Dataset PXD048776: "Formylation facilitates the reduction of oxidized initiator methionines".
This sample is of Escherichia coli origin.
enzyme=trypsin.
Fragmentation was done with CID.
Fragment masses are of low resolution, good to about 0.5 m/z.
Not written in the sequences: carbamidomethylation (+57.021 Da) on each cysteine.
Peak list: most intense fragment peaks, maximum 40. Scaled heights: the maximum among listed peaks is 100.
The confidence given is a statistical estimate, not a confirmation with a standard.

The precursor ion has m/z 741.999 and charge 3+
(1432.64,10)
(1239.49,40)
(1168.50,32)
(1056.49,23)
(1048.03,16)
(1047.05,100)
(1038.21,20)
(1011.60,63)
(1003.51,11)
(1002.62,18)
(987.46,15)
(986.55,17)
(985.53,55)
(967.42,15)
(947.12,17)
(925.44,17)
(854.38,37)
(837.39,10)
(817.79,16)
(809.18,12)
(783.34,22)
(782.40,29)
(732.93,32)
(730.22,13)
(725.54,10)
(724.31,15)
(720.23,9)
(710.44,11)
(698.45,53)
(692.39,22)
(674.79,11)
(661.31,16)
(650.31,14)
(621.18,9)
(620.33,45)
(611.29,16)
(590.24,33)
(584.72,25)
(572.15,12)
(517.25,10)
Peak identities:
y(5) 517.25
y(7) 661.31
y(10) 985.53
y(11) 1056.49
b(6) 590.24
b(12) 1168.50
b(12)²⁺ 584.72
b(13) 1239.49
b(13)²⁺ 620.33
b(16)²⁺ 782.40
b(18)²⁺ 854.38
b(20)²⁺ 947.12
b(21)²⁺ 1011.60
b(22)²⁺ 1047.05
y(10)-H2O 967.42
b(6)-H2O 572.15
b(13)-H2O²⁺ 611.29
b(21)-H2O²⁺ 1002.62
y(10) isotope 986.55
Peptide candidates:
1. GM[+15.9949]NTAVGDEGGYAPNLGSNAEAL (0.60)
2. anything else (0.40)
Precursor neutral mass: 2222.975 Da